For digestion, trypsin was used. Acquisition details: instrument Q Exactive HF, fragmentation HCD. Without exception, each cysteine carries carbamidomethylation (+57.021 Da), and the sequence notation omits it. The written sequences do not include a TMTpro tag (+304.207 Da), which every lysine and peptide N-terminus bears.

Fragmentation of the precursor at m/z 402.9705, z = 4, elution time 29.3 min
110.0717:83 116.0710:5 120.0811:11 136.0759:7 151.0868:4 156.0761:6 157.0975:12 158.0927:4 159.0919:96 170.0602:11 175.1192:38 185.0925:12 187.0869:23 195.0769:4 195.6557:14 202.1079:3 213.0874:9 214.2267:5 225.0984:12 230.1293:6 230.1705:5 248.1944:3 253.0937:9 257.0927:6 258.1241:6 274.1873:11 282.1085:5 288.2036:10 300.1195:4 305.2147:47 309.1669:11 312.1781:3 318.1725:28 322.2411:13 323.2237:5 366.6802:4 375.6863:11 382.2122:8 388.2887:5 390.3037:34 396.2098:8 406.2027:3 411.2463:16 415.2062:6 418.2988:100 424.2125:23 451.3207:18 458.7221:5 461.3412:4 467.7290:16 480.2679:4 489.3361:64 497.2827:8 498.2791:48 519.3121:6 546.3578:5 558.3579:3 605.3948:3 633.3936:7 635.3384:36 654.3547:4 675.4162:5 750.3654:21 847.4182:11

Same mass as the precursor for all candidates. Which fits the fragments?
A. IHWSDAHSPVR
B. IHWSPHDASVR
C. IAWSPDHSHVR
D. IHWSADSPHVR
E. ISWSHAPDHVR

Selected: C, IAWSPDHSHVR. Matched ions (b and y): 3 for A, 3 for B, 14 for C, 4 for D and 4 for E.

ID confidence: 99%
Marked peaks: 110.0717: immonium H, 157.0975: int(SP-28), 158.0927: y1-17, 159.0919: immonium W, 175.1192: y1, 185.0925: int(SP), 213.0874: int(PD), 225.0984: int(HS), 230.1293: int(AW-28), 253.0937: int(DH), 258.1241: int(AW), 274.1873: y2, 282.1085: int(SPD-18), 300.1195: int(SPD), 305.2147: intact tag, 309.1669: y5-18^2, 318.1725: y5^2, 366.6802: y6-18^2, 375.6863: y6^2, 390.3037: a1, 411.2463: y3, 415.2062: y7-18^2, 418.2988: b1, 424.2125: y7^2, 458.7221: y8-18^2, 461.3412: a2, 467.7290: y8^2, 480.2679: y4-18, 489.3361: b2, 498.2791: y4, 635.3384: y5, 675.4162: b3, 750.3654: y6, 847.4182: y7